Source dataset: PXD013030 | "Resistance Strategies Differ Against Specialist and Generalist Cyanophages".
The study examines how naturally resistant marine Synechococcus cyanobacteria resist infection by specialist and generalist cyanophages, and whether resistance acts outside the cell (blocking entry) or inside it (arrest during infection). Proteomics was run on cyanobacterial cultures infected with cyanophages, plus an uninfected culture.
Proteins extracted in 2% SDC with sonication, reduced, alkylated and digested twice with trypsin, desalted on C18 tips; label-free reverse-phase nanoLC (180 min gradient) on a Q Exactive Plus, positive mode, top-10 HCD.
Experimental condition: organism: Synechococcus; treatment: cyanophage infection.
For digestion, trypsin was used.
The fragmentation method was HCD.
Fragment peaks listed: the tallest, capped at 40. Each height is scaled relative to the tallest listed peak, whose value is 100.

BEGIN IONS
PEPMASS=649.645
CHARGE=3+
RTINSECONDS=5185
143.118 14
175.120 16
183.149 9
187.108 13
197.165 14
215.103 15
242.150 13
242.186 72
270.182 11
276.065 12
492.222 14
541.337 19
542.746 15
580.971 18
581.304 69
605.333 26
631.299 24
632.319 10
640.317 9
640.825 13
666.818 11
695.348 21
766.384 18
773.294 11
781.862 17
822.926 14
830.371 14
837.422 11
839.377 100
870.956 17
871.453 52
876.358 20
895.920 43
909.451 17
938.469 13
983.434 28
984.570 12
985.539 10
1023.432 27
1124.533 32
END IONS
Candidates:
#1 (cam)-VIDTEAHGETAAGSQTFR	80%
#2 other	20%
Measured neutral mass: 1945.913 Da
Annotated peaks: 175.120 y1+, 242.186 a2+, 270.182 b2+, 631.299 y12++, 666.818 y13++, 695.348 y6+, 766.384 y7+, 781.862 y15++, 830.371 y16-H2O++, 837.422 y8+, 839.377 y16++, 895.920 y17++, 938.469 y9+, 1124.533 y11+